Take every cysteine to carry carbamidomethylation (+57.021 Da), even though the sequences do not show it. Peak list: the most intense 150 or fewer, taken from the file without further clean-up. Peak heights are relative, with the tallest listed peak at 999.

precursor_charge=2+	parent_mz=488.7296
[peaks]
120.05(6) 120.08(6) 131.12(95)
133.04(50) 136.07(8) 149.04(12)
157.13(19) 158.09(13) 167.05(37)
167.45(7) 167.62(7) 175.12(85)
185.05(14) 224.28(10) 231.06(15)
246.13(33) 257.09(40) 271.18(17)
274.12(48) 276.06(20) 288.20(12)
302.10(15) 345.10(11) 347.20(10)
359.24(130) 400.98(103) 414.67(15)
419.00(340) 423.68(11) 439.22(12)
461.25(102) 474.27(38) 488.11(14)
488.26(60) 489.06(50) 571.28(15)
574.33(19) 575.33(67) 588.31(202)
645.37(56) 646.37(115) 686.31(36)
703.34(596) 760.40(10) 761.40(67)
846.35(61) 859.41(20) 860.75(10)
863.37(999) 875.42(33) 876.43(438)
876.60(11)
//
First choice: ICDNDALR
Conf.: secure
PTMs: only the fixed ones
Formula: C38H65N13O15S
Precursor error: +0.3 ppm
Share of listed intensity explained: 55%
Bond coverage: 7 of 7
Residues whose order the peaks leave open: none
Identified fragments: imm. C(cam) = 133.04; y1-NH3 = 158.09; y1 = 175.12; a2 = 246.13; y2-NH3 = 271.18; b2 = 274.12; CD internal = 276.06; y2 = 288.20; DND internal = 345.10; y3 = 359.24; y7-NH3++ = 423.68; y4 = 474.27; y5-NH3 = 571.28; y5 = 588.31; y6-NH3 = 686.31; y6 = 703.34; y7 = 863.37

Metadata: The study covers Spodoptera frugiperda and Trichoplusia ni. Experimental condition: strain: High Five; material: cells; extract: tryptic peptides, high pH reversed-phase prefractionated; method: MaxQuant Andromeda peak list, HCD FTMS. Protease for the digest: trypsin. Charge deconvolution was applied to those fragments whose charge was readable.